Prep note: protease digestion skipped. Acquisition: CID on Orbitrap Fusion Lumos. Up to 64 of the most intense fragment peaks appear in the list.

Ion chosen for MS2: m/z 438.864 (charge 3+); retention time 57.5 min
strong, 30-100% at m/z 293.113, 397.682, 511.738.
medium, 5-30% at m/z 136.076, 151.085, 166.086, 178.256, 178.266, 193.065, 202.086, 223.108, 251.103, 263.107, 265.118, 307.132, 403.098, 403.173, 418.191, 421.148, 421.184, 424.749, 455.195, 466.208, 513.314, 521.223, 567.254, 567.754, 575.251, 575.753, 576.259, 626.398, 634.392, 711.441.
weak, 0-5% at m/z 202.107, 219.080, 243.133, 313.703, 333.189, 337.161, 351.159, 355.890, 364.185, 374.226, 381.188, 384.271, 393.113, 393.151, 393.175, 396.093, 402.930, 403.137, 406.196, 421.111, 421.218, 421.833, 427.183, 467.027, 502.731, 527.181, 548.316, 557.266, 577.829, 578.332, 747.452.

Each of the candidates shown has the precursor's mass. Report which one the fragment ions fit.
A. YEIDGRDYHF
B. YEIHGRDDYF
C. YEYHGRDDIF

Candidate A, YEIDGRDYHF. Count of matched b and y ions: 10 for A, 7 for B and 5 for C.

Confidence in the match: 0.99
Annotated peaks: Y immonium 136.076; y1+ 166.086; internal-EI 243.133; a2+ 265.118; b2+ 293.113; y6++ 397.682; b3+ 406.196; y7++ 455.195; y3+ 466.208; y8-H2O++ 502.731; y8++ 511.738; b4+ 521.223; y9-H2O++ 567.254; y9-H2O++ iso1 567.754; b9++ 575.251; b9++ iso1 575.753; y9++ 576.259